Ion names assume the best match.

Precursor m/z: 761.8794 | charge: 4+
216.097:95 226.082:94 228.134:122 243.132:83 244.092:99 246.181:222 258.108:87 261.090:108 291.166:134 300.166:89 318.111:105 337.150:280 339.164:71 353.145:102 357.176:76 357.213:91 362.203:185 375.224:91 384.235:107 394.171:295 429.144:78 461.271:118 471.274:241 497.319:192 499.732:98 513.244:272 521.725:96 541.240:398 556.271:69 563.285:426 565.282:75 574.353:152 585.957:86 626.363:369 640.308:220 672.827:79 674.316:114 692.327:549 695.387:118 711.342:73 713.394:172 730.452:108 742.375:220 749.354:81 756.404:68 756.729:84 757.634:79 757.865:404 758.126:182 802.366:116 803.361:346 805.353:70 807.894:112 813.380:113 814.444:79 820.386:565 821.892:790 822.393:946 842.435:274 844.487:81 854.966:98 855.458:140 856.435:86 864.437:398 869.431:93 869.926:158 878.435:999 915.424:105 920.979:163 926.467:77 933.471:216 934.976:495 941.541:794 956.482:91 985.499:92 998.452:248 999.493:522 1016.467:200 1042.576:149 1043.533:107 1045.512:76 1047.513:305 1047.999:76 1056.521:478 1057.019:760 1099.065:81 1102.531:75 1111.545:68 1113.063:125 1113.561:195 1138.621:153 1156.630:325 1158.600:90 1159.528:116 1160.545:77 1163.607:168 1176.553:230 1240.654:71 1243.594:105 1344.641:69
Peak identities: {"y2 +VK": 246.181, "y3 +E": 375.224, "y5 +GM": 563.285, "y6 +E": 692.327, "y7 +Q": 820.386, "y8 +L": 933.471, "y9 +N": 1047.513, "y10 +E": 1176.553, "b3 +[+57.0215]-RAV": 384.235, "b4 +I": 497.319, "b5 +E": 626.363, "b6 +S": 713.394, "b7 +E": 842.435, "b8 +N": 956.482, "b11 +SAE": 1243.594, "b13^2+ +RD": 757.865, "b14^2+ +Q": 821.892, "b15^2+ +L": 878.435, "b15^3+": 585.957, "b16^2+ +L": 934.976, "b17^2+ +E": 999.493, "b18^2+ +N": 1056.521, "b19^2+ +L": 1113.063, "b19^3+": 742.375, "y3-H2O": 357.213, "y6-H2O": 674.316, "y7-NH3": 803.361, "y10-NH3": 1159.528, "b6-H2O": 695.387, "b13-NH3^2+": 749.354, "b14-NH3^2+": 813.380, "b15-H2O^2+": 869.431, "b15-NH3^2+": 869.926, "b16-NH3^2+": 926.467, "b18-NH3^2+": 1047.999, "a7": 814.444, "int EN-CO": 216.097, "int EN-H2O": 226.082, "int NL": 228.134, "int IE": 243.132, "int EN": 244.092, "int QE": 258.108, "int ME": 261.090, "int EGM": 318.111, "int DQL": 357.176, "b14^2+ M+1": 822.393, "b18^2+ M+1": 1057.019, "b19^2+ M+1": 1113.561}
Sequence: [+57.0215]-RAVIESENSAERDQLLENLQEGMEVK
ID confidence: 0.65
Observed mass: 3043.488 Da

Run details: Experimental condition: method: data-dependent acquisition. Digestion enzyme: trypsin. Precursor fragmentation: HCD.